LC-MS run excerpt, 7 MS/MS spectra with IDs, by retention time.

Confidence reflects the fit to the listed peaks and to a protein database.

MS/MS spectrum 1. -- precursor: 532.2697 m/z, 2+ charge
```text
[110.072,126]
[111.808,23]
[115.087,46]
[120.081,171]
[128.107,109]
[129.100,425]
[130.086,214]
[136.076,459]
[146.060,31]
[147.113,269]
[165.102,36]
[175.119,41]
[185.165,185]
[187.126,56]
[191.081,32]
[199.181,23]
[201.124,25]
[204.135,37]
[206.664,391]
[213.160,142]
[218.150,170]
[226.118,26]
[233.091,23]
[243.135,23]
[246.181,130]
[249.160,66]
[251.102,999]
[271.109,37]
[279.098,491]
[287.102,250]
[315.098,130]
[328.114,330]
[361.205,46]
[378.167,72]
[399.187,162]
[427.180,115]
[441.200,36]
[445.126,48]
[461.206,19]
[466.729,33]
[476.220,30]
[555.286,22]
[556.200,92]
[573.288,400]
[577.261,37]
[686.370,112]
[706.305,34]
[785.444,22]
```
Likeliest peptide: DYVIPDDVK
P(correct): 99%
Assignments:
```text
[110.072,126] ?
[111.808,23] ?
[115.087,46] ?
[120.081,171] ?
[128.107,109] ?
[129.100,425] ?
[130.086,214] y1-NH3
[136.076,459] Y immonium
[146.060,31] ?
[147.113,269] y1
[165.102,36] ?
[175.119,41] ?
[185.165,185] internal VI-CO
[187.126,56] ?
[191.081,32] ?
[199.181,23] ?
[201.124,25] ?
[204.135,37] ?
[206.664,391] ?
[213.160,142] internal VI
[218.150,170] ?
[226.118,26] ?
[233.091,23] ?
[243.135,23] ?
[246.181,130] y2
[249.160,66] ?
[251.102,999] a2
[271.109,37] ?
[279.098,491] b2
[287.102,250] ?
[315.098,130] ?
[328.114,330] internal PDD
[361.205,46] y3
[378.167,72] b3
[399.187,162] ?
[427.180,115] internal PDDV
[441.200,36] internal IPDD
[445.126,48] ?
[461.206,19] ?
[466.729,33] ?
[476.220,30] ?
[555.286,22] ?
[556.200,92] ?
[573.288,400] y5
[577.261,37] ?
[686.370,112] y6
[706.305,34] ?
[785.444,22] y7
```

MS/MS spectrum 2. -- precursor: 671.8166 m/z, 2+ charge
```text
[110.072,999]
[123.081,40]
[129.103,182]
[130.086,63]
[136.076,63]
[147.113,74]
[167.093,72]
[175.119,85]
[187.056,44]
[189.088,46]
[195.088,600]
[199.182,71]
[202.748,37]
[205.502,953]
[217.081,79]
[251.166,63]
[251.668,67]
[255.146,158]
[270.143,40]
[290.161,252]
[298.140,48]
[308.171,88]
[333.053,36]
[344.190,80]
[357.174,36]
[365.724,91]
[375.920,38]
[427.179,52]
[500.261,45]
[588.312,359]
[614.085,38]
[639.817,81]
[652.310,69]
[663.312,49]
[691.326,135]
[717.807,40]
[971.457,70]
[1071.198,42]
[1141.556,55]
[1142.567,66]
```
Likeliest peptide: HGIGYYPFGGM[Oxidation]K
P(correct): 90%
Assignments:
```text
[110.072,999] H immonium
[123.081,40] ?
[129.103,182] y1-H2O
[130.086,63] y1-NH3
[136.076,63] Y immonium
[147.113,74] y1
[167.093,72] a2
[175.119,85] ?
[187.056,44] ?
[189.088,46] ?
[195.088,600] b2
[199.182,71] ?
[202.748,37] ?
[205.502,953] ?
[217.081,79] ?
[251.166,63] ?
[251.668,67] ?
[255.146,158] ?
[270.143,40] ?
[290.161,252] b3-H2O
[298.140,48] ?
[308.171,88] b3
[333.053,36] ?
[344.190,80] ?
[357.174,36] ?
[365.724,91] ?
[375.920,38] ?
[427.179,52] ?
[500.261,45] ?
[588.312,359] y6-CH4SO
[614.085,38] ?
[639.817,81] prec-CH4SO 2+
[652.310,69] y6
[663.312,49] prec-NH3 2+
[691.326,135] b6
[717.807,40] ?
[971.457,70] y9-CH4SO
[1071.198,42] ?
[1141.556,55] ?
[1142.567,66] ?
```

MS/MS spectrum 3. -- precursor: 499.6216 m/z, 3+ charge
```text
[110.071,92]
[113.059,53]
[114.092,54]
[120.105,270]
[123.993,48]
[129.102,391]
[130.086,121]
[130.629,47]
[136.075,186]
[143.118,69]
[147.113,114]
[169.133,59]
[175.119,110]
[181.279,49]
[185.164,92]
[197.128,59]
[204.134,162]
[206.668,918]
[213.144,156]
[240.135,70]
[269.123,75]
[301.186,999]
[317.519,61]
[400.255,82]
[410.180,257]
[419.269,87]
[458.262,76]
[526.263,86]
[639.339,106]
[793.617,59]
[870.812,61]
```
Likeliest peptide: KEPGNLM[Oxidation]VIVVPGK
P(correct): 90%
Assignments:
```text
[110.071,92] ?
[113.059,53] ?
[114.092,54] ?
[120.105,270] ?
[123.993,48] ?
[129.102,391] y1-H2O
[130.086,121] y1-NH3
[130.629,47] ?
[136.075,186] ?
[143.118,69] ?
[147.113,114] y1
[169.133,59] ?
[175.119,110] ?
[181.279,49] ?
[185.164,92] ?
[197.128,59] ?
[204.134,162] y2
[206.668,918] ?
[213.144,156] ?
[240.135,70] b2-H2O
[269.123,75] internal PGN
[301.186,999] y3
[317.519,61] ?
[400.255,82] y4
[410.180,257] ?
[419.269,87] ?
[458.262,76] ?
[526.263,86] b5
[639.339,106] b6
[793.617,59] ?
[870.812,61] ?
```

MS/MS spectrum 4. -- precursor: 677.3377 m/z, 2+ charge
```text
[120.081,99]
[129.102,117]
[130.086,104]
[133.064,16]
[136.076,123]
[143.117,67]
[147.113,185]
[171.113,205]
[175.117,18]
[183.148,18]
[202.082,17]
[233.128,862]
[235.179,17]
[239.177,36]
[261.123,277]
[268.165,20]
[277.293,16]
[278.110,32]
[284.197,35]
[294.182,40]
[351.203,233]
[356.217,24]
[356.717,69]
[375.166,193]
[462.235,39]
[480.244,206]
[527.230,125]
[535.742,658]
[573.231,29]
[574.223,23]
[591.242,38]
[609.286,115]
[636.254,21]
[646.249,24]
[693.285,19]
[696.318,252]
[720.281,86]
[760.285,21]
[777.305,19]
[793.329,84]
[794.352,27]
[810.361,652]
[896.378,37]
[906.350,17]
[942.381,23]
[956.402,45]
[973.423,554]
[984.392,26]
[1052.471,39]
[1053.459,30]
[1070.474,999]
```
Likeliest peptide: LGIPYNSEEGFK
P(correct): 99%
Assignments:
```text
[120.081,99] F immonium
[129.102,117] y1-H2O
[130.086,104] y1-NH3
[133.064,16] ?
[136.076,123] Y immonium
[143.117,67] a2
[147.113,185] y1
[171.113,205] b2
[175.117,18] ?
[183.148,18] ?
[202.082,17] internal NS
[233.128,862] internal PY-CO
[235.179,17] ?
[239.177,36] ?
[261.123,277] internal PY
[268.165,20] internal GIP
[277.293,16] ?
[278.110,32] internal YN
[284.197,35] b3
[294.182,40] y2
[351.203,233] y3
[356.217,24] ?
[356.717,69] ?
[375.166,193] internal PYN
[462.235,39] y4-H2O
[480.244,206] y4
[527.230,125] y9-NH3 2+
[535.742,658] y9 2+
[573.231,29] ?
[574.223,23] ?
[591.242,38] internal PYNSE
[609.286,115] y5
[636.254,21] ?
[646.249,24] ?
[693.285,19] ?
[696.318,252] y6
[720.281,86] internal PYNSEE
[760.285,21] ?
[777.305,19] ?
[793.329,84] y7-NH3
[794.352,27] ?
[810.361,652] y7
[896.378,37] ?
[906.350,17] ?
[942.381,23] ?
[956.402,45] y8-NH3
[973.423,554] y8
[984.392,26] ?
[1052.471,39] y9-H2O
[1053.459,30] y9-NH3
[1070.474,999] y9
```

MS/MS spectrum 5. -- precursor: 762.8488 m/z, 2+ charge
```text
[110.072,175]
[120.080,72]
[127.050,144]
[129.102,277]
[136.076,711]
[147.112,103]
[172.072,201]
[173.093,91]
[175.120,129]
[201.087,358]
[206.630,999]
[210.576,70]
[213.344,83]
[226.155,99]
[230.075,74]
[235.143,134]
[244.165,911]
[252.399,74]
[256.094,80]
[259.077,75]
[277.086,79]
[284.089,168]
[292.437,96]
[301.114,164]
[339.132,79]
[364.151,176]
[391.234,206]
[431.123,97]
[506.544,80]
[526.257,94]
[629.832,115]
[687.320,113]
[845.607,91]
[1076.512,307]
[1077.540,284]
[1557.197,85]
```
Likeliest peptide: GNEM[Oxidation]TDVLEEFPK
P(correct): 99%
Assignments:
```text
[110.072,175] ?
[120.080,72] F immonium
[127.050,144] ?
[129.102,277] y1-H2O
[136.076,711] ?
[147.112,103] y1
[172.072,201] b2
[173.093,91] ?
[175.120,129] ?
[201.087,358] ?
[206.630,999] ?
[210.576,70] ?
[213.344,83] ?
[226.155,99] y2-H2O
[230.075,74] ?
[235.143,134] ?
[244.165,911] y2
[252.399,74] ?
[256.094,80] ?
[259.077,75] ?
[277.086,79] ?
[284.089,168] b3-NH3
[292.437,96] ?
[301.114,164] b3
[339.132,79] ?
[364.151,176] ?
[391.234,206] y3
[431.123,97] b4-NH3
[506.544,80] ?
[526.257,94] ?
[629.832,115] ?
[687.320,113] ?
[845.607,91] ?
[1076.512,307] ?
[1077.540,284] y9
[1557.197,85] ?
```

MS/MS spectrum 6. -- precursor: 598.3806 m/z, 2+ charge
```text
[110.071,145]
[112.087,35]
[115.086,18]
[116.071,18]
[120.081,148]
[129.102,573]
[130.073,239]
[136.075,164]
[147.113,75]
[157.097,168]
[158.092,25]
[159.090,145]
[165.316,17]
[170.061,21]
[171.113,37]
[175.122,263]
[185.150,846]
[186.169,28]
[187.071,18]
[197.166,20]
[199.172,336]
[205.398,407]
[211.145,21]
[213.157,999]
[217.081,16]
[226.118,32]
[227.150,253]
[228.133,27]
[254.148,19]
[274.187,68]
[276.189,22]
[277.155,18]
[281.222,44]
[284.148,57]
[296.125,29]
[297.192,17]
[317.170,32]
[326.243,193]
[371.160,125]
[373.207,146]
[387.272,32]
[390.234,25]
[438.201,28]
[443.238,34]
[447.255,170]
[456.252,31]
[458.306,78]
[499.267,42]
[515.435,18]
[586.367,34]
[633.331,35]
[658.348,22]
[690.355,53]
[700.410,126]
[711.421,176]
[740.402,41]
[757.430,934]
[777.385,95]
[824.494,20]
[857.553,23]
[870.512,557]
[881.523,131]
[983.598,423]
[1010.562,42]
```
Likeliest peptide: VLLLGNQAIVR
P(correct): 99%
Assignments:
```text
[110.071,145] ?
[112.087,35] R-NH3 immonium
[115.086,18] ?
[116.071,18] ?
[120.081,148] ?
[129.102,573] ?
[130.073,239] ?
[136.075,164] ?
[147.113,75] ?
[157.097,168] ?
[158.092,25] y1-NH3
[159.090,145] ?
[165.316,17] ?
[170.061,21] ?
[171.113,37] internal LG
[175.122,263] y1
[185.150,846] ?
[186.169,28] ?
[187.071,18] ?
[197.166,20] ?
[199.172,336] ?
[205.398,407] ?
[211.145,21] ?
[213.157,999] b2
[217.081,16] ?
[226.118,32] ?
[227.150,253] ?
[228.133,27] ?
[254.148,19] ?
[274.187,68] y2
[276.189,22] ?
[277.155,18] ?
[281.222,44] ?
[284.148,57] ?
[296.125,29] ?
[297.192,17] ?
[317.170,32] ?
[326.243,193] b3
[371.160,125] ?
[373.207,146] ?
[387.272,32] y3
[390.234,25] ?
[438.201,28] ?
[443.238,34] ?
[447.255,170] ?
[456.252,31] ?
[458.306,78] y4
[499.267,42] ?
[515.435,18] ?
[586.367,34] y5
[633.331,35] ?
[658.348,22] ?
[690.355,53] ?
[700.410,126] y6
[711.421,176] ?
[740.402,41] y7-NH3
[757.430,934] y7
[777.385,95] ?
[824.494,20] ?
[857.553,23] ?
[870.512,557] y8
[881.523,131] ?
[983.598,423] y9
[1010.562,42] ?
```

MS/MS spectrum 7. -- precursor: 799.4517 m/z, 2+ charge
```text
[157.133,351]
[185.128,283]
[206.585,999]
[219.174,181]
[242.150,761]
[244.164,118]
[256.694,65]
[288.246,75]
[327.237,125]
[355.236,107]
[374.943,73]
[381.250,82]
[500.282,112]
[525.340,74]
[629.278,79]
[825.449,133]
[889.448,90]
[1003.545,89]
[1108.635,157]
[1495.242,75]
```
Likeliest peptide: AIGLAGLLLEM[Oxidation]GGAAPK
P(correct): 90%
Assignments:
```text
[157.133,351] a2
[185.128,283] b2
[206.585,999] ?
[219.174,181] ?
[242.150,761] b3
[244.164,118] y2
[256.694,65] ?
[288.246,75] ?
[327.237,125] a4
[355.236,107] b4
[374.943,73] ?
[381.250,82] ?
[500.282,112] y6
[525.340,74] ?
[629.278,79] ?
[825.449,133] y9-CH4SO
[889.448,90] y9
[1003.545,89] ?
[1108.635,157] y12-CH4SO
[1495.242,75] ?
```

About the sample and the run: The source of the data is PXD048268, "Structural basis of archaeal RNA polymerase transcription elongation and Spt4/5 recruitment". Sampled organism(s): Pyrococcus furiosus. His-tag pulldown on MagneHis beads from lysed cells, acetone precipitation, SDS-PAGE with 23 gel slices, in-gel trypsin digestion, C18 nanoLC, Q Exactive HF DDA Top30; Mascot-merged results per lane. Sample details: material: His-tag affinity eluate from cell lysate; genotype: His-tagged rpoD (RNA polymerase subunit D); treatment: pulldown bait: His-tagged RNA polymerase; time: 12 hours growth; medium: half-strength SME with yeast extract, peptone, pyruvate; setting: 95 °C, anaerobic. Proteins were cut into peptides with trypsin. Instrument for these spectra: Q Exactive HF.